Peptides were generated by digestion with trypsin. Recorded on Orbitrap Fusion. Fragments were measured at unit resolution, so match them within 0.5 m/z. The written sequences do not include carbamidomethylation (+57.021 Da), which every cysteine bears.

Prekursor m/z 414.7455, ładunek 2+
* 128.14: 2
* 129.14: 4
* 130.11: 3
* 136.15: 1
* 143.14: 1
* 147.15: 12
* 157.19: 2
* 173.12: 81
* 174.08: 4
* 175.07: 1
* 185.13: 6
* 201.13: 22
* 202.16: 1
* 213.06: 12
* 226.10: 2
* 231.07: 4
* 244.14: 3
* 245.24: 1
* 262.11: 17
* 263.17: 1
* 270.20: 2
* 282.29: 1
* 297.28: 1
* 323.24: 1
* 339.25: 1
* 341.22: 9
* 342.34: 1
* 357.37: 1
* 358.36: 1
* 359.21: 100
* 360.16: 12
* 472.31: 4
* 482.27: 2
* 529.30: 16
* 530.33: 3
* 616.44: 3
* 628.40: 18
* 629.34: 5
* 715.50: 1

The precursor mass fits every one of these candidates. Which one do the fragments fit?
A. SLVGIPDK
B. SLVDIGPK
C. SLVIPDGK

Final answer: A, SLVGIPDK. How many b and y ions does each candidate match? 8 for A, 5 for B and 4 for C.

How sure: secure, 99%
Peak identities: y1-H2O+ (129.14) | y1+ (147.15) | a2+ (173.12) | b2+ (201.13) | y2-H2O+ (244.14) | y2+ (262.11) | y3-H2O+ (341.22) | y3+ (359.21) | y3+ isotope (360.16) | y4+ (472.31) | y5+ (529.30) | y5+ isotope (530.33) | y6+ (628.40) | y6+ isotope (629.34)